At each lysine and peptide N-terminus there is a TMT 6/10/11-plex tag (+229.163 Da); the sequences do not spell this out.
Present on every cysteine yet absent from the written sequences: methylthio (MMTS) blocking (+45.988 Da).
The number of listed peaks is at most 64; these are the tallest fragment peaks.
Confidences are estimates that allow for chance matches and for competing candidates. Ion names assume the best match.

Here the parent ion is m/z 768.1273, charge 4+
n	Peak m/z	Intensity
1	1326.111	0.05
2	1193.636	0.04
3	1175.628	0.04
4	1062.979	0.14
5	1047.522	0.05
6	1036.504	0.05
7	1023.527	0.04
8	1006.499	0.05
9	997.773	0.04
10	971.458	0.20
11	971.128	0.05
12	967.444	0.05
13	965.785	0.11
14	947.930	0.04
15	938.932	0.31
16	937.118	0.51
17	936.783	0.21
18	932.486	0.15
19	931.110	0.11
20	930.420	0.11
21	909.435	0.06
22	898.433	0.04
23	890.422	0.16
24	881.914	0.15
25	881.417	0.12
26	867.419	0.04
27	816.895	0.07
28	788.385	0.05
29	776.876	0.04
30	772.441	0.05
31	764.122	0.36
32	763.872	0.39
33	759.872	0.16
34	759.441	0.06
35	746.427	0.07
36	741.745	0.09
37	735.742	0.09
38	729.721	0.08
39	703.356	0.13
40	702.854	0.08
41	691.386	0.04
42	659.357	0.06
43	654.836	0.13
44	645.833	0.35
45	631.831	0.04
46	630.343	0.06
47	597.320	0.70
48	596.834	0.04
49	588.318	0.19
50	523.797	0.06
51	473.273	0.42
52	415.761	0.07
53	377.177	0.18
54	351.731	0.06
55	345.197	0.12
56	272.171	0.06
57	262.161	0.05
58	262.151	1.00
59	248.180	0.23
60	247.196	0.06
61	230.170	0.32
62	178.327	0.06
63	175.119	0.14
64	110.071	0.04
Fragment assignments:
y1 +R	175.119
y2 +S	262.151
y3 +D	377.177
y7	1023.527
y9 +GI	1193.636
y9^2	597.320
y10^2 +N(+0.98)	654.836
y15^2	890.422
y16^2 +D	947.930
y18^2 +TE	1062.979
b1 +D	345.197
b2^2 +K	351.731
b3^2 +Q	415.761
b4^2 +D	473.273
b5^2 +T	523.797
b6 +E	1175.628
b6^2	588.318
b7^2 +D	645.833
b8^2 +N	702.854
b9^2 +N	759.872
b10^2 +G	788.385
b11^2 +G	816.895
b12^2 +E	881.417
b13^2 +N(+0.98)	938.932
b14^2 +G	967.444
b19^3	898.433
b20^3 +D	936.783
b21^3 +S	965.785
y7-NH3	1006.499
b13-NH3^2	930.420
precursor-NH3^4	763.872
tag ion	230.170
b8^2+i	703.356
precursor-NH3^4+i	764.122
b12^2+i	881.914
b20^3+i	937.118
Putative peptide: DKQDTEDNNGGEN(+0.98)GISSKDDSR - 99%
Calculated monoisotopic mass: 3068.4739 Da
Precursor error: +2.0 ppm
Intensity explained: 78%
Bond coverage: 18 of 21
Taxon: Mus musculus
Observed mass: 3068.480 Da
Stretches of unproven order: S16-D19

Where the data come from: The sample derives from Mus musculus. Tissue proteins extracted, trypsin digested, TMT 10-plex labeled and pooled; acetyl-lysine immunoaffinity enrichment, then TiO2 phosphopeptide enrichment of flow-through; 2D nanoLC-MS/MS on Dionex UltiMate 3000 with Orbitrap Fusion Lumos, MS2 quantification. Recorded for this sample: strain: C57BL/6J; material: quadriceps muscle; extract: TiO2 phosphopeptide enrichment (acetyl-lysine flow-through); sex: female; mixed groups: young, aged, aged + Corylin, pooled reference. The digest was prepared with trypsin. Instrument used: Orbitrap Fusion Lumos.